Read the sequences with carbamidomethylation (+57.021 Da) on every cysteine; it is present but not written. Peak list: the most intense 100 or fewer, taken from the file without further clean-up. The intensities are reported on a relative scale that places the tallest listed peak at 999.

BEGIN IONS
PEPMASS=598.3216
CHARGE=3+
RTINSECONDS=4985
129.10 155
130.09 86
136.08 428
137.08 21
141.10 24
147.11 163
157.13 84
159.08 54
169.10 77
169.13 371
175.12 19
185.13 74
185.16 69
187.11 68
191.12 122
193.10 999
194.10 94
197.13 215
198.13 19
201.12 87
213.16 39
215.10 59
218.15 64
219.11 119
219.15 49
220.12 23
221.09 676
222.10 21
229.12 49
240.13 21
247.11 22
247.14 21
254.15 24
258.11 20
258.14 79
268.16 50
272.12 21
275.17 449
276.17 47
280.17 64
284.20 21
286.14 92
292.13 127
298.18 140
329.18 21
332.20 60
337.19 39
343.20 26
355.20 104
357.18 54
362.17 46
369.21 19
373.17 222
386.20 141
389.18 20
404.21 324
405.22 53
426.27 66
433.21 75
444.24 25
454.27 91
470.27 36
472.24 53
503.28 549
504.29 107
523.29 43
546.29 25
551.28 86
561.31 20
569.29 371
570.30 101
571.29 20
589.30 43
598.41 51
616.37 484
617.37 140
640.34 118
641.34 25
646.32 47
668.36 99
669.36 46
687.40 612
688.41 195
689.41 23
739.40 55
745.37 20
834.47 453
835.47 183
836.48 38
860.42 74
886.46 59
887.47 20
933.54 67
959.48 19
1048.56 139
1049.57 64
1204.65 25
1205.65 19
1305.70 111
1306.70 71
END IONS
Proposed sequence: GYAPVTGVDVFAIVEGAK
Confidence: 99%
Next best: nothing close
Mods: none | Calculated monoisotopic mass: 1791.9407 Da | Mass error: +1.3 ppm | Matched intensity: 90% | Protein match: VWFA domain-containing protein (DPMN_143807, A0A9D4JKC9) | Neutral mass: 1791.943 Da | Order not shown by the fragments: G1-Y2
Fragment ions: y(1)-H2O (129.10), y(1)-NH3 (130.09), Imm-Y (136.08), Imm-Y M+1 (137.08), int(AP-CO) (141.10), y(1) (147.11), int(AI-CO) (157.13), int(TG) (159.08), int(AP) (169.10), int(PV-CO) (169.13), int(AI) (185.13), int(IV-CO) (185.16), int(VD-CO) (187.11), int(FA-CO) (191.12), a(2) (193.10), a(2) M+1 (194.10), int(PV) (197.13), int(PV) M+1 (198.13), y(2)-NH3 (201.12), int(IV) (213.16), int(VD) (215.10), y(2) (218.15), int(FA) (219.11), int(VF-CO) (219.15), int(FA) M+1 (220.12), b(2) (221.09), b(2) M+1 (222.10), int(VE) (229.12), int(VF) (247.14), int(EGA) (258.11), y(3)-NH3 (258.14), int(APV) (268.16), int(GVD) (272.12), y(3) (275.17), y(3) M+1 (276.17), int(PVT-H2O) (280.17), int(AIV) (284.20), int(VEG) (286.14), b(3) (292.13), int(PVT) (298.18), int(FAI) (332.20), int(PVTG) (355.20), int(VEGA) (357.18), int(DVF) (362.17), int(APVT) (369.21), int(TGVD) (373.17), y(4)-H2O (386.20), b(4) (389.18), y(4) (404.21), y(4) M+1 (405.22), int(DVFA) (433.21), y(5) (503.28), y(5) M+1 (504.29), int(PVTGVD) (569.29), int(PVTGVD) M+1 (570.30), b(6)-H2O (571.29), b(6) (589.30), y(6) (616.37), y(6) M+1 (617.37), b(7) (646.32), y(7) (687.40), y(7) M+1 (688.41), y(7) M+2 (689.41), y(8) (834.47), y(8) M+1 (835.47), y(8) M+2 (836.48), b(9) (860.42), y(9) (933.54), b(10) (959.48), y(10) (1048.56), y(10) M+1 (1049.57), y(12) (1204.65), y(12) M+1 (1205.65), y(13) (1305.70), y(13) M+1 (1306.70)

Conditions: The sample under study is from Dreissena polymorpha. Digestion protease: trypsin. These spectra were measured on Q Exactive.